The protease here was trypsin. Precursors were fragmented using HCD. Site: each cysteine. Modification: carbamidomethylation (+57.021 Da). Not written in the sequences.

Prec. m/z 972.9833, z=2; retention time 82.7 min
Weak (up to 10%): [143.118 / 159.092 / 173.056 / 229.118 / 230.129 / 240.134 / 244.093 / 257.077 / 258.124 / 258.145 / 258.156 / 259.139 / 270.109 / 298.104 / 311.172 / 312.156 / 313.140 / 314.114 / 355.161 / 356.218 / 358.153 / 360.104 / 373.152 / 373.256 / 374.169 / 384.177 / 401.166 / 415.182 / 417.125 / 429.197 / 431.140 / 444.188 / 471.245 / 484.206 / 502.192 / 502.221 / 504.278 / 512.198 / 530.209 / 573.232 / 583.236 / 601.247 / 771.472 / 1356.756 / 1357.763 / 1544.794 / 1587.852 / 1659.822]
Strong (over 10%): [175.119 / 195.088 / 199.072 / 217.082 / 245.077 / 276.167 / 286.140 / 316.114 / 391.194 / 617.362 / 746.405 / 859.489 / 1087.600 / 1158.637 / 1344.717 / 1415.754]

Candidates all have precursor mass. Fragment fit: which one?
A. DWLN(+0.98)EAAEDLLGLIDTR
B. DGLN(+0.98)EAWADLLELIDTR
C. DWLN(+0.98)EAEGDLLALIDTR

Result: B, DGLN(+0.98)EAWADLLELIDTR. Matches among the b and y ions: 6 for A, 18 for B and 6 for C.

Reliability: 99%
Annotation:
175.119 y1+
276.167 y2+
391.194 y3+
504.278 y4+
617.362 y5+
746.405 y6+
859.489 y7+
1087.600 y9+
1158.637 y10+
1344.717 y11+
1415.754 y12+
1544.794 y13+
1659.822 y14+
173.056 b2+
286.140 b3+
401.166 b4+
530.209 b5+
601.247 b6+
258.156 y2-H2O+
259.139 y2-NH3+
374.169 y3-NH3+
512.198 b5-H2O+
583.236 b6-H2O+
258.145 a3+
199.072 internal DT-H2O
217.082 internal DT
229.118 internal LN(+0.98)
230.129 internal AW-CO
245.077 internal N(+0.98)E
258.124 internal AW
298.104 internal N(+0.98)EA-H2O
316.114 internal N(+0.98)EA
356.218 internal LLE
373.152 internal WAD
415.182 internal GLN(+0.98)E
429.197 internal LN(+0.98)EA
444.188 internal AWAD
471.245 internal DLLE
502.192 internal N(+0.98)EAW
159.092 immonium W